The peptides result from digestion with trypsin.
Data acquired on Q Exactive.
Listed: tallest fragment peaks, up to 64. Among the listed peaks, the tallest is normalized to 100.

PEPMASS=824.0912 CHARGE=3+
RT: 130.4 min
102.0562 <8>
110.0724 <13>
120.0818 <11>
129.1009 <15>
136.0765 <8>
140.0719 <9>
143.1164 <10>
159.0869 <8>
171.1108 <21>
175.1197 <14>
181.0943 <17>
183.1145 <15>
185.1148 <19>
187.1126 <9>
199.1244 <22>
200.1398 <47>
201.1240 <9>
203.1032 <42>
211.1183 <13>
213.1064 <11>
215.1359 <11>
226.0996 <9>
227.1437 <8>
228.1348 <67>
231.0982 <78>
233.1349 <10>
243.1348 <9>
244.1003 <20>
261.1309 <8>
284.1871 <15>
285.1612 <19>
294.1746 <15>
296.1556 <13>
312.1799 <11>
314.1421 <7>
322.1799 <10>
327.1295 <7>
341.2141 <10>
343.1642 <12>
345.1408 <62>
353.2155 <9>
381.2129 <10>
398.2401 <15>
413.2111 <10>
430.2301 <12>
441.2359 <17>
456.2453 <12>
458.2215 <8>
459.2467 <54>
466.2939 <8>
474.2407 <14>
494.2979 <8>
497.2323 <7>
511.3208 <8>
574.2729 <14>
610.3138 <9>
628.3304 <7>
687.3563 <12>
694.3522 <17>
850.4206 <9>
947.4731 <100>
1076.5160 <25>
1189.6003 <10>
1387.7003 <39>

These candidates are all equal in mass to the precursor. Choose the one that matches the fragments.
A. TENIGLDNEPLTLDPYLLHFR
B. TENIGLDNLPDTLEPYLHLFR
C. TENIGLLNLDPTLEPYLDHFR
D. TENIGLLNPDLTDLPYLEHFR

Pick C, TENIGLLNLDPTLEPYLDHFR.

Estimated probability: 0.99
Annotation:
102.0562,imm(E)
110.0724,imm(H)
120.0818,imm(F)
136.0765,imm(Y)
143.1164,int IG-CO
171.1108,int IG
175.1197,y1
200.1398,int NI-CO
203.1032,a2
228.1348,int NI
231.0982,b2
243.1348,int LE
327.1295,b3-H2O
343.1642,int NLD
345.1408,b3
398.2401,int NIGL
430.2301,a4
441.2359,y3-H2O
456.2453,int LNLD
458.2215,b4
459.2467,y3
474.2407,y7++
497.2323,b5-H2O
574.2729,y4
610.3138,b6-H2O
628.3304,b6
687.3563,y5
694.3522,y11++
850.4206,y6
947.4731,y7
1076.5160,y8
1189.6003,y9
1387.7003,y11